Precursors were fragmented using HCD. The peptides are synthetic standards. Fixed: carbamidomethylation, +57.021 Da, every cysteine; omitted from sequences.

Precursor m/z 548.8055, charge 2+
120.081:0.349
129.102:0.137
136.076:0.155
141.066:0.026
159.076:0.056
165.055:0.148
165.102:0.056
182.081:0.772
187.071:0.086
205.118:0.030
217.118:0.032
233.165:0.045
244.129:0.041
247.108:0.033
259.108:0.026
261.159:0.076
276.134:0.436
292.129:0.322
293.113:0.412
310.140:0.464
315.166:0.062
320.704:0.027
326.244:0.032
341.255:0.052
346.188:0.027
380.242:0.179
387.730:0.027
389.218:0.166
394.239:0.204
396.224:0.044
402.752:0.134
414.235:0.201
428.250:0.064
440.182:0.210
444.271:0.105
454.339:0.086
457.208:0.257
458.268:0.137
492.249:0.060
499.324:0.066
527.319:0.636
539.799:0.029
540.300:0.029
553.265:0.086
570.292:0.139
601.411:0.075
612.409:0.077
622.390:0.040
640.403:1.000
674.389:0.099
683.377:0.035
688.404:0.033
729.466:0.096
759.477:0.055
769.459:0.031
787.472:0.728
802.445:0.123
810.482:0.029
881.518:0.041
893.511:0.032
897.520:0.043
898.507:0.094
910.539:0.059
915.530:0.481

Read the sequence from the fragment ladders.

Converting the precursor at m/z 548.8055 (2+) to neutral mass gives 1095.596 Da.

y series, C-terminal residue first, counted from water plus a proton (19.018):
y1 182.081: +163.063 = Y
y2 310.140: +128.059 = Q
y3 457.208: +147.068 = F
y4 570.292: +113.084 = L/I
y5 683.377: +113.085 = L/I
y7 910.539: +227.162 = a gap that may be K + V (this step gives no order)
From the last y ion up to MH+: 186.06 = a gap that may be W, or A + D, or E + G (this step gives no order)

b series (read from the N-terminus; start 1.007, a proton):
b? 187.071: +186.064 = a gap that may be W, or A + D, or E + G (this step gives no order)
b? 315.166: +128.095 = K
b? 414.235: +99.069 = V
b? 527.319: +113.084 = L/I
b? 640.403: +113.084 = L/I
b? 787.472: +147.069 = F
b? 915.530: +128.058 = Q
Delta mass, final b ion to full peptide (MH+ minus water): 163.06 = Y

These singly charged ions give only part of the sequence: [gap 186.064]KVLLFQY. L stands for leucine or isoleucine, which have the same mass.

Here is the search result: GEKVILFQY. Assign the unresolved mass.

186.064 = GE (calculated 186.064)
The whole peptide comes to 1095.596 Da, against 1095.596 measured.

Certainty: 0.99
Interpreted peaks:
120.081: Imm-F
136.076: Imm-Y
159.076: a2
182.081: y1
187.071: b2
233.165: internal LF-28
261.159: internal LF
276.134: internal FQ
292.129: y2-18
293.113: y2-17
310.140: y2
315.166: b3
320.704: b6^2
326.244: internal VIL
341.255: internal KVI
389.218: internal LFQ
394.239: b7^2
396.224: b4-18
414.235: b4
440.182: y3-17
454.339: internal KVIL
457.208: y3
458.268: b8^2
499.324: a5
527.319: b5
539.799: precursor-18^2
540.300: precursor-18^2+i
553.265: y4-17
570.292: y4
612.409: a6
622.390: b6-18
640.403: b6
683.377: y5
759.477: a7
769.459: b7-18
787.472: b7
893.511: y7-17
897.520: b8-18
898.507: b8-17
910.539: y7
915.530: b8